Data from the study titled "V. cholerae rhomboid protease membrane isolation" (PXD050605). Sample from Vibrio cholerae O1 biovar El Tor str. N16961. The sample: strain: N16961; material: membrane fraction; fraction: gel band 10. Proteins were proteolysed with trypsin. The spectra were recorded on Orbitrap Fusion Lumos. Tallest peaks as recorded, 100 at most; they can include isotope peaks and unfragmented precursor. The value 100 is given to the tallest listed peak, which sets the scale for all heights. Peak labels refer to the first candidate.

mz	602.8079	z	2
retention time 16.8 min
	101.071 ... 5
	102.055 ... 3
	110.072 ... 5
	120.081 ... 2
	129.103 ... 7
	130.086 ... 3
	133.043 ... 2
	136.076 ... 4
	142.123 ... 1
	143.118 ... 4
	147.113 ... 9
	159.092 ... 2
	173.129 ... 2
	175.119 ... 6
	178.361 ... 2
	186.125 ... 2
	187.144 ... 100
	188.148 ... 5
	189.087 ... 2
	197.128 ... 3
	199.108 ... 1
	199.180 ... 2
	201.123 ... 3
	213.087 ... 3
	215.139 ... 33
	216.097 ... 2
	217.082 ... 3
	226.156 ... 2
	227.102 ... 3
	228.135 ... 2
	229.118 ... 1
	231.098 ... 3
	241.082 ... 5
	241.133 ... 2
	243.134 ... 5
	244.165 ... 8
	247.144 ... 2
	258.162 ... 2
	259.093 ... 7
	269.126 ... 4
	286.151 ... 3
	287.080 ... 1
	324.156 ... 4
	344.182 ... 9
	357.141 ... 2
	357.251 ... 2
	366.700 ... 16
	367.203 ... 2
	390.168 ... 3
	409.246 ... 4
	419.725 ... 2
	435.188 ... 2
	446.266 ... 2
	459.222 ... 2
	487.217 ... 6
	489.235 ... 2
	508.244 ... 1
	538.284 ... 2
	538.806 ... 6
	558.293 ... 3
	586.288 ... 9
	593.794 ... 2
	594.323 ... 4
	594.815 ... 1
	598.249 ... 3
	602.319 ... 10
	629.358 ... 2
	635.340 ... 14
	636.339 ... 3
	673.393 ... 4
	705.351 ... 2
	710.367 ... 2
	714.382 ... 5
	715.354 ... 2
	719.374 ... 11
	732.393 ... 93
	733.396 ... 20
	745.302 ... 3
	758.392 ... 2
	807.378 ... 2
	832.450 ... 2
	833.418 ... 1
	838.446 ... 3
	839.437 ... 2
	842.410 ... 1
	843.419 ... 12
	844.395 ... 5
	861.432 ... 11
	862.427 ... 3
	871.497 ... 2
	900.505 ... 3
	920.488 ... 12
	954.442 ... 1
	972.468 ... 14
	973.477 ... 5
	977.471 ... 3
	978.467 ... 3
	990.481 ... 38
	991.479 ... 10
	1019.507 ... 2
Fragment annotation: y1 +K 147.113, y3 +YV 409.246, y4 +E 538.284, y5 +P 635.340, y6 +P 732.393, y6²⁺ 366.700, y7 +E 861.432, y8 +E 990.481, b2 +TL 215.139, b3 +E 344.182, y1-H2O 129.103, y1-NH3 130.086, y6-H2O 714.382, y7-H2O 843.419, y8-H2O 972.468, b2-H2O 197.128, a2 187.144, int. EP-CO 199.108, int. EP 227.102, int. EE-CO 231.098, int. EE-H2O 241.082, int. LE 243.134, int. EE 259.093, int. EPP 324.156, int. PEY 390.168, int. PPEY 487.217, int. PEYV 489.235, int. PPEYV 586.288, immonium E 102.055, immonium Y 136.076, a2 iso1 188.148, y6²⁺ iso1 367.203, y5 iso1 636.339, y6 iso1 733.396, y8-H2O iso1 973.477, y8 iso1 991.479
Leading candidate: TLEEPPEYVK
P(correct): 0.99
Formula: C55H85N11O19
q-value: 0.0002
Measured neutral mass: 1203.601 Da
Order not shown by the fragments: T1-L2, Y8-V9